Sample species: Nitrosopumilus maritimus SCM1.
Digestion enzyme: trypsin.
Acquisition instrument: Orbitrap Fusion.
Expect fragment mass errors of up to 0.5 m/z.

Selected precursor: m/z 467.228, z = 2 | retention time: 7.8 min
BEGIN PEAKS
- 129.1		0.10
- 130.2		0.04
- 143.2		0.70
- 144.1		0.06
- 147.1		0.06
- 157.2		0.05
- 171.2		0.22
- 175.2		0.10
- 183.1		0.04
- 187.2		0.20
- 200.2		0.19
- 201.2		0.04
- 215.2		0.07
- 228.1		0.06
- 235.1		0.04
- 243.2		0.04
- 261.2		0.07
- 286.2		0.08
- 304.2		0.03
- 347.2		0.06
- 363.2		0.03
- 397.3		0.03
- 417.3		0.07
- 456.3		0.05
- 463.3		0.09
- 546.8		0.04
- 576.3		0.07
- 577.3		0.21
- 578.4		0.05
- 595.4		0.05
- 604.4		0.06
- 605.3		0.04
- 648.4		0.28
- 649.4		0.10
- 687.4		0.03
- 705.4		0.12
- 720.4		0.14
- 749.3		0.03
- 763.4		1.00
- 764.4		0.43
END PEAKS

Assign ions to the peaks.
175.2	y1
304.2	y2
417.3	y3
577.3	y4
648.4	y5
763.4	y6
171.2	b2
286.2	b3
157.2	y1-H2O
143.2	a2
578.4	y4 iso1
649.4	y5 iso1
764.4	y6 iso1

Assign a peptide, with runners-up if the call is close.
AVDAC[Carbamidomethyl]LER
Est. probability: 99%

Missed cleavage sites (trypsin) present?
There are none.

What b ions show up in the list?
b2 and b3.

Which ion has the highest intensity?
You are looking at y6 at m/z 763.4, which corresponds to the last 6 residues (DACLER), charge 1+.